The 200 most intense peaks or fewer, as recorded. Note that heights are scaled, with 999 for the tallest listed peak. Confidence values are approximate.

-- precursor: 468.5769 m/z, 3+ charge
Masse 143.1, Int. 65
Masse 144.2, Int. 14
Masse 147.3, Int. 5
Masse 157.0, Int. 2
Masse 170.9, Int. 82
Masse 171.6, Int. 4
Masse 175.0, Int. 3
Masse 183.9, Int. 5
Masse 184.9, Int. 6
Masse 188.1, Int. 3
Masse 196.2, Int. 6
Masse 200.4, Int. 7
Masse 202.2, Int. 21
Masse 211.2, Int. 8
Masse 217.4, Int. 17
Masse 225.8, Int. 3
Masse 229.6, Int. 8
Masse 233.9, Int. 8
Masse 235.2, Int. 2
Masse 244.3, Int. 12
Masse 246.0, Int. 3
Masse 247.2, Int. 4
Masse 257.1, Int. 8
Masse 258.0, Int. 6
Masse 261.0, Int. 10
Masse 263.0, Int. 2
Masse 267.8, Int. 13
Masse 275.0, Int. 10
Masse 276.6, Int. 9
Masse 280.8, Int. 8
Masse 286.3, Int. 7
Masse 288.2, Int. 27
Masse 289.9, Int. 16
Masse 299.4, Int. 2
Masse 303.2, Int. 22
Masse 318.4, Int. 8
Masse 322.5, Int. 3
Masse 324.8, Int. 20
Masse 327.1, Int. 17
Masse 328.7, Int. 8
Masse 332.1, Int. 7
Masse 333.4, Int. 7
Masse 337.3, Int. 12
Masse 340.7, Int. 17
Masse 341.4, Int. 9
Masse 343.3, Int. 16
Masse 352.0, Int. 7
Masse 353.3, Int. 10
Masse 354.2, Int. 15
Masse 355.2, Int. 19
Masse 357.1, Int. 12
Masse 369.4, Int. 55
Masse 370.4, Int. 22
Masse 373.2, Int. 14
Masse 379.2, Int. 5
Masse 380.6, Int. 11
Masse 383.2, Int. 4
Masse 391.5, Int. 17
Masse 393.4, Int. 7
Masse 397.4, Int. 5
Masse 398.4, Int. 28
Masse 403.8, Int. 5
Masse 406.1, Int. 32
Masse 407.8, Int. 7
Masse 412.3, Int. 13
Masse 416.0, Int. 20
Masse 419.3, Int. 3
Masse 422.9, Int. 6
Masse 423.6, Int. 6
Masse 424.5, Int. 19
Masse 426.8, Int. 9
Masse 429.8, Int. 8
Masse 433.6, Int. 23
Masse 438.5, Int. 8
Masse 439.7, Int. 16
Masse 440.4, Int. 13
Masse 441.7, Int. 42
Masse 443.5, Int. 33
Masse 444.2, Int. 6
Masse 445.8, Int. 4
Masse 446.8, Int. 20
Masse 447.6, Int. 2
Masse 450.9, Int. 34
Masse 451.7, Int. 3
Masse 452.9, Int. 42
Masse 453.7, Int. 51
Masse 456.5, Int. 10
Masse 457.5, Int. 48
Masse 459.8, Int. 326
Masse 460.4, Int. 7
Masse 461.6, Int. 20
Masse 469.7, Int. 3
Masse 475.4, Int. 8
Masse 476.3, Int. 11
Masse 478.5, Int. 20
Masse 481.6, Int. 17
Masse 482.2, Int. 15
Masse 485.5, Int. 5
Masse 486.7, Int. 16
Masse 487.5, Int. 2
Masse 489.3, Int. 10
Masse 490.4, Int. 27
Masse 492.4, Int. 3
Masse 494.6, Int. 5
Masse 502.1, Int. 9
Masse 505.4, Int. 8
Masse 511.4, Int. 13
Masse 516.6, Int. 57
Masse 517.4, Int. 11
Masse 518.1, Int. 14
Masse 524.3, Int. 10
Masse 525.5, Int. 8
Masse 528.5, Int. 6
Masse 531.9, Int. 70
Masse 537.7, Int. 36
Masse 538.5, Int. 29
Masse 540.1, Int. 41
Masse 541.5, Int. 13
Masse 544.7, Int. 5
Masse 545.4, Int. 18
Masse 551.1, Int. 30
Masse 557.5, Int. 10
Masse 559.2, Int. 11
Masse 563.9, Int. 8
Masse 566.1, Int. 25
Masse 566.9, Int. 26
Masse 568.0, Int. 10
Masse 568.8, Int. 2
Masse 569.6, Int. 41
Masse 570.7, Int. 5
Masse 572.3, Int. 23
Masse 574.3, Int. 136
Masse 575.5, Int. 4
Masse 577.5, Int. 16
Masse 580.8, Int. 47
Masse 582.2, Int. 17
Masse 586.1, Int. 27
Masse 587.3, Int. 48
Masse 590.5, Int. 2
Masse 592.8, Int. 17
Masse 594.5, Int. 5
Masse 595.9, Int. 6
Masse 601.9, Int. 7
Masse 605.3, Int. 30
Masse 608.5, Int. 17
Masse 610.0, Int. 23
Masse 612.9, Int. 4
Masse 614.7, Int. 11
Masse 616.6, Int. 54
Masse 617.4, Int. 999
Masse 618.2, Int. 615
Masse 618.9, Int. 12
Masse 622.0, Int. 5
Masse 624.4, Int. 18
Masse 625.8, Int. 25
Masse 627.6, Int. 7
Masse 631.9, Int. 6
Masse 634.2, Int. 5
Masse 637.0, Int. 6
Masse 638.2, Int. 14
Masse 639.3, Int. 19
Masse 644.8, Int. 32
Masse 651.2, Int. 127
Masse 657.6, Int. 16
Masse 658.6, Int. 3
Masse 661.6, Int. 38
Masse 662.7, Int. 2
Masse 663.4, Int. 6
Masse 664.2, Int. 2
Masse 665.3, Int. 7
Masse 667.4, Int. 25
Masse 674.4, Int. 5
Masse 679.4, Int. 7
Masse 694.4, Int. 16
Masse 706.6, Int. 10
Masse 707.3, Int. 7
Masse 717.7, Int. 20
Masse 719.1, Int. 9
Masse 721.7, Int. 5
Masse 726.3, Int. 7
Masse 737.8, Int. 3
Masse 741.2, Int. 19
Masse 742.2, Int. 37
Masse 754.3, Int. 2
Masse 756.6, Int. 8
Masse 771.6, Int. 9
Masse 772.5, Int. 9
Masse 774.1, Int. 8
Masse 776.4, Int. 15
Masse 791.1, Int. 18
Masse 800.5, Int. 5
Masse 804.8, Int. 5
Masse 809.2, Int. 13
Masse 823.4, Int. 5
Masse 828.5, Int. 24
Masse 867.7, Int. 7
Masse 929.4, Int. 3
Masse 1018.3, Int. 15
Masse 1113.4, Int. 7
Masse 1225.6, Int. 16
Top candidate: AVNGETLKTGGDNK [0.85]
PTMs: none | Calculated monoisotopic mass: 1402.7052 Da | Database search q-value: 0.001 | Precursor neutral mass: 1402.709 Da
Fragment assignments: 170.9 (b2) | 490.4 (y5) | 531.9 (y10^2+) | 574.3 (y6-17) | 575.5 (y6-17 13C) | 617.4 (y12^2+)

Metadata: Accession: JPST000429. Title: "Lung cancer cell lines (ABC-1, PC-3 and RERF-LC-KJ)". This one is from Homo sapiens. The sample: strain: RERF-LC-KJ; material: cells; health: lung adenocarcinoma. Proteolytic enzyme: trypsin. Instrument and fragmentation method: LTQ Orbitrap, CID. Fragment tolerance: 0.5 m/z.